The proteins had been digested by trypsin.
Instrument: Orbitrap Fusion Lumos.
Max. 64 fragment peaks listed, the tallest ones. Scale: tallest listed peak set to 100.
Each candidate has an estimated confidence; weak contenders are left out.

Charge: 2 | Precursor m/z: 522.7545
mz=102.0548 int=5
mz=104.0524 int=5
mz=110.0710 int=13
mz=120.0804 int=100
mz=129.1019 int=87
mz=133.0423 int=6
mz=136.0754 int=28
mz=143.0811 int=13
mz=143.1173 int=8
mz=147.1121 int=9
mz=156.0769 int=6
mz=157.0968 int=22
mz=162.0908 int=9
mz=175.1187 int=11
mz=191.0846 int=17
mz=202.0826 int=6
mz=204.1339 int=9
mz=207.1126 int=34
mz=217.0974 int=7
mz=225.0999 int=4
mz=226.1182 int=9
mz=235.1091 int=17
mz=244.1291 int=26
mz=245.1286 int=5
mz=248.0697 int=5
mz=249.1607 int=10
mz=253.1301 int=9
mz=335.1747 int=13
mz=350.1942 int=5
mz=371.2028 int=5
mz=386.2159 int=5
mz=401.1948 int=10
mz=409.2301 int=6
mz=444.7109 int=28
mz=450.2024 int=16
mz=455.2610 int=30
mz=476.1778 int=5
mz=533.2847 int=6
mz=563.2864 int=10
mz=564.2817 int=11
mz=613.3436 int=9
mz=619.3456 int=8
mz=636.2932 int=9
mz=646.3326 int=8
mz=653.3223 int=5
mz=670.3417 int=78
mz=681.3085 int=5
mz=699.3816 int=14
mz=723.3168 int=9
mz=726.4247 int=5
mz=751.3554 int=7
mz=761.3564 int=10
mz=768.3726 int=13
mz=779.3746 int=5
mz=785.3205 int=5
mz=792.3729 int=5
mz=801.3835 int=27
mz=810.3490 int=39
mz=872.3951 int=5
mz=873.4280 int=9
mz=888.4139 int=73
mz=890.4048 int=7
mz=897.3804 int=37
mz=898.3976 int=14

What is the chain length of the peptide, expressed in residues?
The peptide has 9 residues.

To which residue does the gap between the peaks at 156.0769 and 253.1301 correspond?
Gap 97.0532: proline (P), residue mass 97.0528.

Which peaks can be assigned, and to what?
156.0769 -> y1+ +H, 253.1301 -> y2+ +P, 409.2301 -> y3+ +R, 670.3417 -> y5+ +FN, 801.3835 -> y6+ +M, 401.1948 -> y6++, 888.4139 -> y7+ +S, 444.7109 -> y7++, 157.0968 -> b2+ +GV, 244.1291 -> b3+ +S, 226.1182 -> b3-H2O+, 129.1019 -> a2+, 104.0524 -> M immonium, 110.0710 -> H immonium, 120.0804 -> F immonium

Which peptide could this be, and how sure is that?
  GVSMFNRPH: near certain, 99%

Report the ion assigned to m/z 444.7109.
m/z 444.7109 represents y7++, namely the last 7 residues (SMFNRPH), charge 2+.